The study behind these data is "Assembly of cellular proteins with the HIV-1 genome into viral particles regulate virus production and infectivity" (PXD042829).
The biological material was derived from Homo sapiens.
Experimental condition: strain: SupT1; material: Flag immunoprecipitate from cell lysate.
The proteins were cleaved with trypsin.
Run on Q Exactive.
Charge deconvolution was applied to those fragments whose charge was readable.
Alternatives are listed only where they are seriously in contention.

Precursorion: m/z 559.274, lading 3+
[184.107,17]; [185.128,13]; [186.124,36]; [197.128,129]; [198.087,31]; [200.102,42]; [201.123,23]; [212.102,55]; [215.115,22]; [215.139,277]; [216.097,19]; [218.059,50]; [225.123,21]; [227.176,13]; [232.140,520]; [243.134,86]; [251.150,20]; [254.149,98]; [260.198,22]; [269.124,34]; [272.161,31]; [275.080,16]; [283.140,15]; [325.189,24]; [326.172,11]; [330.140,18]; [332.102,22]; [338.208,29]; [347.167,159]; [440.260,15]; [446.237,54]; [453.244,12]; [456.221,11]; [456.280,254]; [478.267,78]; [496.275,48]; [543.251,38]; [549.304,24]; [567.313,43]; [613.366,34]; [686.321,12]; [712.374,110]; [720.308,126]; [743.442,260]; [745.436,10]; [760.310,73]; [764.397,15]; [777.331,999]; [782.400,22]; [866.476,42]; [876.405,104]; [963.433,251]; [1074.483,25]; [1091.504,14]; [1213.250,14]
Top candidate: EILGTAQSVGC(cam)NVDGR (prob. 99%)
Modifications: carbamidomethylation on C11; Chemical formula: C67H114N22O26S; Monoisotopic mass: 1674.7995 Da; Share of listed intensity explained: 71%; Cleavages seen: 8 of 15
Fragment matches:
* 198.087 = internal-QS-H2O
* 200.102 = internal-AQ
* 215.115 = y2-NH3
* 215.139 = a2
* 216.097 = internal-QS
* 218.059 = internal-GC(cam)
* 225.123 = b2-H2O
* 227.176 = internal-IL
* 232.140 = y2
* 243.134 = b2
* 254.149 = internal-LGT-H2O
* 272.161 = internal-LGT
* 275.080 = internal-C(cam)N
* 330.140 = y3-NH3
* 332.102 = internal-GC(cam)N
* 338.208 = b3-H2O
* 347.167 = y3
* 446.237 = y4
* 496.275 = b5-H2O
* 543.251 = y5-NH3
* 567.313 = b6-H2O
* 720.308 = y6
* 760.310 = y7-NH3
* 777.331 = y7
* 782.400 = b8-H2O
* 876.405 = y8
* 963.433 = y9